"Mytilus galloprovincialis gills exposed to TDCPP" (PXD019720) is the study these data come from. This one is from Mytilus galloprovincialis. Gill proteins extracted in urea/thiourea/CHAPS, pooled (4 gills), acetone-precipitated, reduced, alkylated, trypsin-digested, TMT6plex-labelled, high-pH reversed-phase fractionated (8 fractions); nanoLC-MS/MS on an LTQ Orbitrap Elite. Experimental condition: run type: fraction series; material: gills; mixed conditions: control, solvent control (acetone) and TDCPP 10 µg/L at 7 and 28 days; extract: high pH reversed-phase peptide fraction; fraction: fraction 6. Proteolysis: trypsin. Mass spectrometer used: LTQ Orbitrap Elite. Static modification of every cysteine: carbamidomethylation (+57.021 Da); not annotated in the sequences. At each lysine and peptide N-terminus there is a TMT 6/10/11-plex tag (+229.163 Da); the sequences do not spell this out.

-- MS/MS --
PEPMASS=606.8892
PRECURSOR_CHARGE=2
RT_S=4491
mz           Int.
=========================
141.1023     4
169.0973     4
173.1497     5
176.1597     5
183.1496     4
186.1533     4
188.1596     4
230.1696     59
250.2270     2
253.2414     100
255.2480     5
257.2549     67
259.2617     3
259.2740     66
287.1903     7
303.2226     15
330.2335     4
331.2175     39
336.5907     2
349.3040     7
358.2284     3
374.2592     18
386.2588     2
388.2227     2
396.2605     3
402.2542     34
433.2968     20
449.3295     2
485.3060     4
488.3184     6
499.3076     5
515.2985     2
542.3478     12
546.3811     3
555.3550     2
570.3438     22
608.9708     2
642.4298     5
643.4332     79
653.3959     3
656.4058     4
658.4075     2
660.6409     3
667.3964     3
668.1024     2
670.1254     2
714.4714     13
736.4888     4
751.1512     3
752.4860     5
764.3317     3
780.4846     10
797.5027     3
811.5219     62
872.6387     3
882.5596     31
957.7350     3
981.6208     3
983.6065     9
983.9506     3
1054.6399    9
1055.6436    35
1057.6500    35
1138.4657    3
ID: TAPAPLKG
Confidence: confident, 99%
PTMs: only the fixed ones
Formula: C50[13C]8H99N11[15N]2O14
Monoisotopic mass: 1211.7644 Da
Intensity explained: 50%
Protein's organism: Mytilus galloprovincialis
Residues the ladder does not order: K7-G8
Fragment annotation: {"y2+": 433.2968, "y3+": 546.3811, "y4+": 643.4332, "y5+": 714.4714, "y6+": 811.5219, "y7+": 882.5596, "b1+": 331.2175, "b2+": 402.2542, "b3+": 499.3076, "b4+": 570.3438, "b5+": 667.3964, "b6+": 780.4846, "a1+": 303.2226, "a2+": 374.2592, "a4+": 542.3478, "a6+": 752.4860, "int. AP-CO": 141.1023, "int. AP": 169.0973, "int. PAPLK": 736.4888, "whole tag": 230.1696}